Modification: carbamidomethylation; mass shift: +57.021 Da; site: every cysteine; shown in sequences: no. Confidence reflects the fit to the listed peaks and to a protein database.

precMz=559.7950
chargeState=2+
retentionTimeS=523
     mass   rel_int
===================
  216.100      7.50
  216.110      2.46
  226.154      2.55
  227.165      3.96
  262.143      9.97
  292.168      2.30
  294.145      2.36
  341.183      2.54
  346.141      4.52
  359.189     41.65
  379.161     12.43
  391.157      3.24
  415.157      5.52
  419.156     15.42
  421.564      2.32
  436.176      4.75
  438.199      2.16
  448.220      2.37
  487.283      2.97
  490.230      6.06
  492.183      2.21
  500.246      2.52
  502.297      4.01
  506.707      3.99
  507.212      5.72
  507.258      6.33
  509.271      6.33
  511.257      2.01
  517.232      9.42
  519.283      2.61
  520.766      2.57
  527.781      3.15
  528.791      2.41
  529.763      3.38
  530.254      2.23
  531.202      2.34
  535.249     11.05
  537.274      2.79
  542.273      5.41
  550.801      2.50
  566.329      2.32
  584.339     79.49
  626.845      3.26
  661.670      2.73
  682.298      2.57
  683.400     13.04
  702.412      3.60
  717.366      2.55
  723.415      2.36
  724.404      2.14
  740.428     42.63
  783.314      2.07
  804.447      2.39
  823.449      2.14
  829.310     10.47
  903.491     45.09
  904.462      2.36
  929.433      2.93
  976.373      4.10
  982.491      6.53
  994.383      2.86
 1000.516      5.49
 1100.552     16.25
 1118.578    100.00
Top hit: TNYGVPKPDK 99%
Mods: none
Calculated monoisotopic mass: 1117.5768 Da
Precursor mass error: -1.2 ppm
Intensity explained: 73%
Bonds covered: 8 of 9
Peak annotations:
216.100: b2
226.154: internal PK
262.143: y2
341.183: y3-H2O
359.189: y3
379.161: b3
419.156: b4-NH3
436.176: b4
487.283: y4
507.258: a5
509.271: y9++
517.232: b5-H2O
535.249: b5
550.801: precursor-H2O++
566.329: y5-H2O
584.339: y5
683.400: y6
723.415: y7-NH3
740.428: y7
903.491: y8
1000.516: y9-NH3
1118.578: precursor

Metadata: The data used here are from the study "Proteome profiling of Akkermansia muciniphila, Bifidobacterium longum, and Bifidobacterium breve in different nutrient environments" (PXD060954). organism=Akkermansia muciniphila ATCC BAA-835. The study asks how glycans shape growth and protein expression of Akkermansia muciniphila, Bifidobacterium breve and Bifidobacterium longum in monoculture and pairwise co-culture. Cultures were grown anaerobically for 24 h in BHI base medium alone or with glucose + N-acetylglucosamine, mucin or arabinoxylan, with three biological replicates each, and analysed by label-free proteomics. The sample: strain: ATCC BAA-835; treatment: monoculture; medium: BHI base medium; material: cell pellet; time: 24 h. Enzymatic digestion was performed using trypsin. MS/MS acquired on timsTOF Pro.